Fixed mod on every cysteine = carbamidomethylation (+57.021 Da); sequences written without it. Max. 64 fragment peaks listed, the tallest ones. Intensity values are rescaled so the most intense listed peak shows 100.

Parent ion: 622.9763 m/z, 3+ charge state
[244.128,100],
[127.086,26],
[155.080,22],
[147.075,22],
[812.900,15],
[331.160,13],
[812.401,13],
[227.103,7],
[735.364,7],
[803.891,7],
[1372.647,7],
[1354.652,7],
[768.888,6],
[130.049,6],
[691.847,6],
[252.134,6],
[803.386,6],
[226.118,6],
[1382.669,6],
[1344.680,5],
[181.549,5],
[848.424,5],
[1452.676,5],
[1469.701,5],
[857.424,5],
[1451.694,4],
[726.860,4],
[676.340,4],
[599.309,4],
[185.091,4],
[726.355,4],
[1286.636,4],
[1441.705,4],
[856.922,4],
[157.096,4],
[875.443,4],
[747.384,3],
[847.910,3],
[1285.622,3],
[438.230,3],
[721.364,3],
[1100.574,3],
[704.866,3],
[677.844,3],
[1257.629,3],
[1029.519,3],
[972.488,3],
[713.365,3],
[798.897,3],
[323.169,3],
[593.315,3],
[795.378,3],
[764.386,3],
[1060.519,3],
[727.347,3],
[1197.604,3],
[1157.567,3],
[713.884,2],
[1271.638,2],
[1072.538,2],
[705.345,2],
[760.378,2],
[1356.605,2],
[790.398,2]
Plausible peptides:
1. GPPPQGGRPQGPPQGQSPQ [0.98]
Mods: none
Formula: C79H123N27O26
Monoisotopic mass: 1865.9133 Da
Mass error: -3.3 ppm
Bond coverage: 10 of 18
Protein: Salivary acidic proline-rich phosphoprotein 1/2 (PRH1, P02810)
Position in protein: 148-166
Organism: Homo sapiens
Precursor neutral mass: 1865.907 Da
What each peak is: 147.075 [y1] | 244.128 [y2] | 331.160 [y3] | 856.922 [y17²⁺] | 155.080 [b2] | 252.134 [b3] | 747.384 [b8] | 972.488 [b10] | 1029.519 [b11] | 676.340 [b14²⁺] | 704.866 [b15²⁺] | 768.888 [b16²⁺] | 812.401 [b17²⁺] | 130.049 [y1-NH3] | 226.118 [y2-H2O] | 227.103 [y2-NH3] | 1372.647 [y14-H2O] | 847.910 [y17-H2O²⁺] | 848.424 [y17-NH3²⁺] | 760.378 [b16-NH3²⁺] | 803.386 [b17-H2O²⁺] | 803.891 [b17-NH3²⁺] | 127.086 [a2] | 157.096 [int. SP-CO] | 185.091 [int. SP] | 323.169 [int. PPQ] | 593.315 [int. PPQGGR] | 812.900 [b17²⁺+i] | 857.424 [y17²⁺+i]

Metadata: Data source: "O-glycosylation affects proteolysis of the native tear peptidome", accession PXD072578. The biological source of the sample is Homo sapiens. The sample: material: tear fluid; extract: endogenous peptides (10 kDa filtrate). Protease: none. Fragmentation: HCD; instrument: Orbitrap Eclipse.